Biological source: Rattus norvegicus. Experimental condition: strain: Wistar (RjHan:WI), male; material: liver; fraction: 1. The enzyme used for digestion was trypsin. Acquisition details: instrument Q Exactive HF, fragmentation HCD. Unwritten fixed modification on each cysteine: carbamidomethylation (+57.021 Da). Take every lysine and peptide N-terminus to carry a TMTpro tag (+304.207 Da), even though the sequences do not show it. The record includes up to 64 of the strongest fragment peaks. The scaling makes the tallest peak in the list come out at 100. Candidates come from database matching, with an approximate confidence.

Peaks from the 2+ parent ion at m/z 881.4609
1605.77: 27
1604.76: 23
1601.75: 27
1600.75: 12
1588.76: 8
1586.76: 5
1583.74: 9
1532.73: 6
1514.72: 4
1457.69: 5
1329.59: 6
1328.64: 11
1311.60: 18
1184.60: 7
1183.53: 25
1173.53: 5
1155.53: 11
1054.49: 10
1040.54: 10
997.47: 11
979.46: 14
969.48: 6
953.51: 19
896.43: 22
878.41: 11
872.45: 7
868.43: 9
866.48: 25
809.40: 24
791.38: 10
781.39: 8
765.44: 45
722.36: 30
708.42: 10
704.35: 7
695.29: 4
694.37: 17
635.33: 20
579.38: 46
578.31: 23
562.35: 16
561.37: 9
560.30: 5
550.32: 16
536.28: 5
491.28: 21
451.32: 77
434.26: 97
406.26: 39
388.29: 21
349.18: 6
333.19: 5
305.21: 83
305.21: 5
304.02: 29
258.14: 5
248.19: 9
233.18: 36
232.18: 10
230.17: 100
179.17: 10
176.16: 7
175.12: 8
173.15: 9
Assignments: 451.32 y1 +K; 579.38 y2 +Q; 708.42 y3 +E; 765.44 y4 +G; 866.48 y5 +T; 953.51 y6 +S; 1040.54 y7 +S; 1184.60 y9 +GS; 1328.64 y11 +GS; 434.26 b1 +E; 491.28 b2 +G; 578.31 b3 +S; 635.33 b4 +G; 722.36 b5 +S; 809.40 b6 +S; 896.43 b7 +S; 997.47 b8 +T; 1054.49 b9 +G; 1183.53 b10 +E; 1311.60 b11 +Q; 561.37 y2-H2O; 562.35 y2-NH3; 560.30 b3-H2O; 704.35 b5-H2O; 791.38 b6-H2O; 878.41 b7-H2O; 979.46 b8-H2O; 406.26 a1; 550.32 a3; 694.37 a5; 969.48 a8; 872.45 parent-H2O 2+; 305.21 tag ion
First choice: EGSGSSSTGEQK
Assignment confidence: confident
Theoretical neutral mass: 1760.9038 Da
Mass error: +2.0 ppm
Bond coverage: 11 of 11
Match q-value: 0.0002
Observed mass: 1760.907 Da